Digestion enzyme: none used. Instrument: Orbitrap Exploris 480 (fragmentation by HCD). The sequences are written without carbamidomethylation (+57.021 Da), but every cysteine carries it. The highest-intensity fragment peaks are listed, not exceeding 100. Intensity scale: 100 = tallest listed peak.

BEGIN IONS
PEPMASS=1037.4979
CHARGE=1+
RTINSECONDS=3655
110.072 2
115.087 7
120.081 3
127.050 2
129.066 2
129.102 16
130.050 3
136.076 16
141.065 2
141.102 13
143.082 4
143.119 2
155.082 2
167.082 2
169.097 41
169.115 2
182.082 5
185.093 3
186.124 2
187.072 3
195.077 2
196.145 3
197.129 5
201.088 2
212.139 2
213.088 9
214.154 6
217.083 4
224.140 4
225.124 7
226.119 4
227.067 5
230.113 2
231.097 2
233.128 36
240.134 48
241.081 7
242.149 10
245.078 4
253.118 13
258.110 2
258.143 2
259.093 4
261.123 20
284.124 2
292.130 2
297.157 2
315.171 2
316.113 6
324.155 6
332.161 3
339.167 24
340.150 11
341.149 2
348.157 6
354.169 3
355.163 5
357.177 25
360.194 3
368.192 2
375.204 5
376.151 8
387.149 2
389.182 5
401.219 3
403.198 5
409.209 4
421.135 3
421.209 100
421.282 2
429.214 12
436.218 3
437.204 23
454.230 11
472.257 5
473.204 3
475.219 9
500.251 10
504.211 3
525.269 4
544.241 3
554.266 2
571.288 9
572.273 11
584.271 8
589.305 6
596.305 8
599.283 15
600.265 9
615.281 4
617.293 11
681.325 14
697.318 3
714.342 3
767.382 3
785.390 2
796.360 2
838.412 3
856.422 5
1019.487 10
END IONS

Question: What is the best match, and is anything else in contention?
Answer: QLDPYPAAY 99%

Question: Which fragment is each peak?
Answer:
- 136.076: imm(Y)
- 182.082: y1
- 214.154: a2
- 240.134: internal PAA
- 242.149: b2
- 253.118: y2
- 324.155: y3
- 332.161: internal YPA
- 357.177: b3
- 376.151: internal DPY
- 403.198: y4-H2O
- 421.209: y4
- 429.214: internal PYPA
- 436.218: b4-H2O
- 437.204: b4-NH3
- 454.230: b4
- 473.204: internal DPYP
- 500.251: internal PYPAA
- 584.271: y5
- 599.283: b5-H2O
- 600.265: b5-NH3
- 617.293: b5
- 681.325: y6
- 697.318: b6-NH3
- 714.342: b6
- 785.390: b7
- 838.412: b8-H2O
- 856.422: b8
- 1019.487: precursor-H2O

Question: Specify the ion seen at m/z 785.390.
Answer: Identity of m/z 785.390: b7 - the first 7 residues (QLDPYPA), charge 1+.

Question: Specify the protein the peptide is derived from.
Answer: Transcription factor SOX-21 (SOX21, Q9Y651), residues 264 to 272.

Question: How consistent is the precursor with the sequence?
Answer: Error in ppm: +3.9 (calculated m/z 1037.4938).

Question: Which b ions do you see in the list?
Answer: b2, b3, b4, b5, b6, b7 and b8.